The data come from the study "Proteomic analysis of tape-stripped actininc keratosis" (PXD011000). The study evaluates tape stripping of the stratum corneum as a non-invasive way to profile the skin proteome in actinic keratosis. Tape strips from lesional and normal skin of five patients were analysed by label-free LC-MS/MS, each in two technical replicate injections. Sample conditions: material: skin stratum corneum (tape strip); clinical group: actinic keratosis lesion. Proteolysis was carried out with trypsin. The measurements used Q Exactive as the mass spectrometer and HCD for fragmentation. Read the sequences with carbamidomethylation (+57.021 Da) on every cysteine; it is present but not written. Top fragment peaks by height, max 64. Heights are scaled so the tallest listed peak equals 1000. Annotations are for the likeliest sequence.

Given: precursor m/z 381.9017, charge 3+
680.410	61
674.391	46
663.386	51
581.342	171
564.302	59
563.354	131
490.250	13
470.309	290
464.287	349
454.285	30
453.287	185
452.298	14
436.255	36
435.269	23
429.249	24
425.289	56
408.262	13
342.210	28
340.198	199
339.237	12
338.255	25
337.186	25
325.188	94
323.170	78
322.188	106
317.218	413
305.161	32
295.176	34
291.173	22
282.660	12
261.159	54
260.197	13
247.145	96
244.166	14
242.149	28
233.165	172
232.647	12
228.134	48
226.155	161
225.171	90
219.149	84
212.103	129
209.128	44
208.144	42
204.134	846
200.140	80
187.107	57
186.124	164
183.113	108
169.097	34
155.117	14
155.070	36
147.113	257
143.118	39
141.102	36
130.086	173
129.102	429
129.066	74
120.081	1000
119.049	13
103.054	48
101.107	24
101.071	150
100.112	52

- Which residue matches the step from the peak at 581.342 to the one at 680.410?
  That is a gap of 99.068, so it matches valine (V) (residue mass 99.068).

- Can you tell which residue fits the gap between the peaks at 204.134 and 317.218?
  The peaks are 113.084 apart, matching leucine or isoleucine (L/I) with residue mass 113.084.

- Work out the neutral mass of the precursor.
  First m/z − 1.00728, then × 3: 1142.683 Da.

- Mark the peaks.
  147.113: y1; 204.134: y2; 317.218: y3; 464.287: y4; 232.647: y4^2; 563.354: y5; 226.155: b2; 340.198: b3; 453.287: b4; 581.342: b5; 291.173: b5^2; 680.410: b6; 129.102: y1-H2O; 130.086: y1-NH3; 186.124: y2-H2O; 187.107: y2-NH3; 674.391: y6-NH3; 208.144: b2-H2O; 209.128: b2-NH3; 322.188: b3-H2O; 323.170: b3-NH3; 435.269: b4-H2O; 436.255: b4-NH3; 282.660: b5-NH3^2; 663.386: b6-NH3; 101.107: a1; 425.289: a4; 200.140: int NL-CO; 212.103: int PN; 219.149: int VF-CO; 228.134: int NL; 233.165: int FL-CO; 242.149: int LQ; 247.145: int VF; 261.159: int FL; 325.188: int PNL; 101.071: imm Q; 120.081: imm F

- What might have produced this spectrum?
  KPNLQVFLGK (secure, 99%)

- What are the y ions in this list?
  y1, y2, y3, y4 and y5.